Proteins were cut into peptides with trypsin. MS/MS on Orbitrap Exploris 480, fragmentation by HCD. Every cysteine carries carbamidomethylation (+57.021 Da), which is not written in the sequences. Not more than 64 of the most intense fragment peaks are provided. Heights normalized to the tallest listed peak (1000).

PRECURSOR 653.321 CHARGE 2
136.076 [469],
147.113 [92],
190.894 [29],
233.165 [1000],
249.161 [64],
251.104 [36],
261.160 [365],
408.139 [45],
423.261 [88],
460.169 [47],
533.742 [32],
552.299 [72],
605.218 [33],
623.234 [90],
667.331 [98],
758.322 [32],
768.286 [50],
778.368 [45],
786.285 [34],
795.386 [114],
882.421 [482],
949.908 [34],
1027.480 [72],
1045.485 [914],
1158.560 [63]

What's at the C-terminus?
Lysine, i.e. K.

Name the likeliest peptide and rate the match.
FLYSQDEYIK
Reliability: 99%
Could also be: none

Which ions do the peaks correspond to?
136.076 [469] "immonium Y",
147.113 [92] "y1",
190.894 [29] "?",
233.165 [1000] "a2",
249.161 [64] "?",
251.104 [36] "internal YS",
261.160 [365] "b2",
408.139 [45] "internal DEY",
423.261 [88] "y3",
460.169 [47] "internal SQDE",
533.742 [32] "?",
552.299 [72] "y4",
605.218 [33] "?",
623.234 [90] "?",
667.331 [98] "y5",
758.322 [32] "?",
768.286 [50] "?",
778.368 [45] "y6-NH3",
786.285 [34] "?",
795.386 [114] "y6",
882.421 [482] "y7",
949.908 [34] "?",
1027.480 [72] "y8-H2O",
1045.485 [914] "y8",
1158.560 [63] "y9"

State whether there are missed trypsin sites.
No missed sites.

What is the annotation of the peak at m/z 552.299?
The peak at m/z 552.299 is y4: the last 4 residues (EYIK), charge 1+.

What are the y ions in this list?
y1, y3, y4, y5, y6, y7, y8 and y9.

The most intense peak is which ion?
The ion a2 gives the peak at m/z 233.165; it corresponds to the first 2 residues (FL), charge 1+, minus CO.